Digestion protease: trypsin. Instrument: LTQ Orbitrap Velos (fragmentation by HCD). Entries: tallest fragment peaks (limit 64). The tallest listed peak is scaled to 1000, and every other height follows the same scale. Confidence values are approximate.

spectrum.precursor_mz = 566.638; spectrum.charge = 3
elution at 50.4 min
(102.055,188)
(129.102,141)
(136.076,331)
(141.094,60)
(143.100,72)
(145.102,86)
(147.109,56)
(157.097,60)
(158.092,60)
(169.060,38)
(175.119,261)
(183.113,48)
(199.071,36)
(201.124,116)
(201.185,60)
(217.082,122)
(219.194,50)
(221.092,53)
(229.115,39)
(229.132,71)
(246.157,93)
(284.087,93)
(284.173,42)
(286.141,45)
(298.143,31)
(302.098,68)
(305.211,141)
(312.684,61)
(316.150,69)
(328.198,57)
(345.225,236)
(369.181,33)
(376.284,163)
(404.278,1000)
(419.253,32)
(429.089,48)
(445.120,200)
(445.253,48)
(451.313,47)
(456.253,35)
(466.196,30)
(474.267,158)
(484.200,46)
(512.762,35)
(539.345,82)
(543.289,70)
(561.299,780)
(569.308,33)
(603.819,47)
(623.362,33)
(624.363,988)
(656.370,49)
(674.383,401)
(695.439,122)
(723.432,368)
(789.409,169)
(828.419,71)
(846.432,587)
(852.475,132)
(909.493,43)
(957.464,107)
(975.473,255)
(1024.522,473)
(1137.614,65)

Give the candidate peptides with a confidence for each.
(itraq8)-VYGVEGDLSEVAR - high

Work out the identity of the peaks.
y1 175.119
y2 246.157
y3 345.225
y4 474.267
y5 561.299
y6 674.383
y7 789.409
y8 846.432
y9 975.473
b1 404.278
b3 624.363
b4 723.432
b5 852.475
b6 909.493
b7 1024.522
b8 1137.614
y1-NH3 158.092
y2-NH3 229.132
y3-NH3 328.198
y4-H2O 456.253
y5-H2O 543.289
y6-H2O 656.370
y8-H2O 828.419
y9-H2O 957.464
a1 376.284
a2 539.345
a4 695.439
int(GV-CO) 129.102
int(GV) 157.097
int(LS-H2O) 183.113
int(SE-H2O) 199.071
int(LS) 201.124
int(SE) 217.082
int(YG) 221.092
int(VE) 229.115
int(EGD-H2O) 284.087
int(GVE) 286.141
int(DLS-H2O) 298.143
int(EGD) 302.098
int(DLS) 316.150
imm(E) 102.055
imm(Y) 136.076
tag ion 305.211

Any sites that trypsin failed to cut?
Missed sites: 0.

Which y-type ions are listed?
y1, y2, y3, y4, y5, y6, y7, y8 and y9.

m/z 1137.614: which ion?
You are looking at b8 at m/z 1137.614, which corresponds to the first 8 residues (VYGVEGDL), charge 1+.

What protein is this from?
Diphosphomevalonate decarboxylase (Mvd, Q62967, Rattus norvegicus), residues 142 to 154.